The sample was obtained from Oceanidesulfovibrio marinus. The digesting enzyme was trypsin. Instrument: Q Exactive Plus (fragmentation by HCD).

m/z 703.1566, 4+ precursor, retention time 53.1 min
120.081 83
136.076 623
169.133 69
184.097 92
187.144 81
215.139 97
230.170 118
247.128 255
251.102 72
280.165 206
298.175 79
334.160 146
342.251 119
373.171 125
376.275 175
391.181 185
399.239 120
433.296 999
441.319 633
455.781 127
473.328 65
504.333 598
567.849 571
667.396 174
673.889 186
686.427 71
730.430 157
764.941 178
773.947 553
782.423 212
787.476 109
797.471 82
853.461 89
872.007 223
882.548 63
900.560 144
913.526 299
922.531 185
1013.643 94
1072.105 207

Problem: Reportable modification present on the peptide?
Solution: Yes, a TMT 6/10/11-plex tag on the N-terminus, a TMT 6/10/11-plex tag on K6 and a TMT 6/10/11-plex tag on K20.

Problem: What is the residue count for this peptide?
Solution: Number of residues: 20.

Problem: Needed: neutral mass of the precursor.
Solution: First m/z − 1.00728, then × 4: 2808.597 Da.

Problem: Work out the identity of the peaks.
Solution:
m/z 120.081: F immonium
m/z 136.076: Y immonium
m/z 187.144: int(TL-CO)
m/z 215.139: int(TL)
m/z 230.170: cleaved tag
m/z 280.165: int(LSP-H2O)
m/z 298.175: int(LSP)
m/z 376.275: y_1
m/z 433.296: y_2
m/z 504.333: y_3
m/z 567.849: b_6^2
m/z 667.396: y_4
m/z 673.889: b_8^2
m/z 730.430: b_9^2
m/z 764.941: b_10-H2O^2
m/z 773.947: b_10^2
m/z 782.423: y_5
m/z 853.461: y_6
m/z 872.007: b_12^2
m/z 913.526: b_13-H2O^2
m/z 922.531: b_13^2
m/z 1072.105: b_16^2

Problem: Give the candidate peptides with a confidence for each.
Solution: (tmt)-DFTALK(tmt)PDLSPVTLADYAGK(tmt)
Match confidence: firm

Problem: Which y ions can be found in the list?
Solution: y1, y2, y3, y4, y5 and y6.

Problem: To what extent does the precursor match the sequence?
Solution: From the calculated m/z, 703.1543, an error of +3.2 ppm follows.